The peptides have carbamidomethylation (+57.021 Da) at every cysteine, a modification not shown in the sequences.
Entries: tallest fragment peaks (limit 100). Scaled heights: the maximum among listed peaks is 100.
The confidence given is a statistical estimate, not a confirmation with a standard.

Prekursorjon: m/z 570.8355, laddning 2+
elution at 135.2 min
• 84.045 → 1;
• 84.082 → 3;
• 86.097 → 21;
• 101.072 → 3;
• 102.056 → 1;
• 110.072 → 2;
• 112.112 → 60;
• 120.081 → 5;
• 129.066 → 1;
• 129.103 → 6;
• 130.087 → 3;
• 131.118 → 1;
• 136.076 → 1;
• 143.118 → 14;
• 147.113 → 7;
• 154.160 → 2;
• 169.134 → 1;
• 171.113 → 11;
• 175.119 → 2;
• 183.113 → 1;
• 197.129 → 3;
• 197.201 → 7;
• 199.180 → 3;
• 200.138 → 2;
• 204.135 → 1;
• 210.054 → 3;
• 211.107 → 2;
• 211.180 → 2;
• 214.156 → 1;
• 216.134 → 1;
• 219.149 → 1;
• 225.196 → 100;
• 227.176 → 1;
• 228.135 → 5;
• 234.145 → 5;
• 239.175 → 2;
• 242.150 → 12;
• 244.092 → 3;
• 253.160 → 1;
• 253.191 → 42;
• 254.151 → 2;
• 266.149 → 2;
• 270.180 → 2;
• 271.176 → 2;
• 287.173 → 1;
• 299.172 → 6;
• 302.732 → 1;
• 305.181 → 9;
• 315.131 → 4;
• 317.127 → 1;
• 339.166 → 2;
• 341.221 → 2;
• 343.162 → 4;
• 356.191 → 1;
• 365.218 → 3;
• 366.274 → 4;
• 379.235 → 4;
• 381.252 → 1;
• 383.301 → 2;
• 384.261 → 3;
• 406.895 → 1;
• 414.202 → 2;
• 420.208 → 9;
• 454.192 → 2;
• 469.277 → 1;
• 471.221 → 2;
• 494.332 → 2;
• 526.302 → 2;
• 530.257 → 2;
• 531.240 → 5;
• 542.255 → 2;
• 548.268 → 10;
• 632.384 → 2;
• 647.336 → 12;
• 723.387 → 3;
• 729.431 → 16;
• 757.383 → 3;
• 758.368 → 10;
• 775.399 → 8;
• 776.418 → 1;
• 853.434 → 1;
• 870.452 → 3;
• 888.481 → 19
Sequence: (+26.02)-LLLQVQDASK [85%]
Mods: an acetaldehyde adduct on the N-terminus
Calculated mass: 1139.6550 Da
Explained intensity: 75%
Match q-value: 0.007
Assignments: imm(Q-NH3) = 84.045, imm(K-NH3) = 84.082, imm(L/I) = 86.097, imm(Q) = 101.072, a1 = 112.112, y1-H2O = 129.103, y1-NH3 = 130.087, y1 = 147.113, internal LL-CO = 199.180, internal QV-CO = 200.138, internal LQ-CO = 214.156, y2-H2O = 216.134, a2 = 225.196, internal LL = 227.176, internal QV = 228.135, y2 = 234.145, internal LQ = 242.150, internal QD = 244.092, b2 = 253.191, y3-H2O = 287.173, y3 = 305.181, internal QDA = 315.131, internal LQV = 341.221, internal VQD = 343.162, internal QVQ = 356.191, b3 = 366.274, internal VQDA = 414.202, y4 = 420.208, internal LQVQ = 469.277, internal QVQD = 471.221, b4 = 494.332, y5-H2O = 530.257, y5-NH3 = 531.240, y5 = 548.268, y6 = 647.336, y7-H2O = 757.383, y7-NH3 = 758.368, y7 = 775.399, y8 = 888.481

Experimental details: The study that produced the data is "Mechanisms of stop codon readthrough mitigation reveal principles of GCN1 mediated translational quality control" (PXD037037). The study's record names Caenorhabditis elegans and Homo sapiens. The protease here was trypsin. The measurements used Q Exactive HF as the mass spectrometer and HCD for fragmentation.